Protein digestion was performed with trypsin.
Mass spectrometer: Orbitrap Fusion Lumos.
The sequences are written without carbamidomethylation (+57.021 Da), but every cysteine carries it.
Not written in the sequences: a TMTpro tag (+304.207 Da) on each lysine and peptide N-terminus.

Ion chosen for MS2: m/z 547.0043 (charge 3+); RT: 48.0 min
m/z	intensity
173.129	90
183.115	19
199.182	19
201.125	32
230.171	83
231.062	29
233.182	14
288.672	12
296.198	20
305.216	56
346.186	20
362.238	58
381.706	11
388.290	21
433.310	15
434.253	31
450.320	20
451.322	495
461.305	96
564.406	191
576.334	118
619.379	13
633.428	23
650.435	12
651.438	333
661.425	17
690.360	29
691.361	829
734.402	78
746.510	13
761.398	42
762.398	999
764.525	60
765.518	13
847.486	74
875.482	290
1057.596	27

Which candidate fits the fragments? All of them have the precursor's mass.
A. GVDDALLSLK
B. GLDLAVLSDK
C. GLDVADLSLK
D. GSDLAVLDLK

Best fit: A

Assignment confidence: 0.99
Ions assigned:
- 451.32: y1
- 564.41: y2
- 651.44: y3
- 764.53: y4
- 362.24: b1
- 461.31: b2
- 576.33: b3
- 691.36: b4
- 762.40: b5
- 875.48: b6
- 633.43: y3-H2O
- 746.51: y4-H2O
- 1057.60: b8-H2O
- 433.31: a2
- 734.40: a5
- 847.49: a6
- 173.13: int(LS-CO)
- 183.12: int(LS-H2O)
- 201.13: int(LS)
- 231.06: int(DD)
- 305.22: intact tag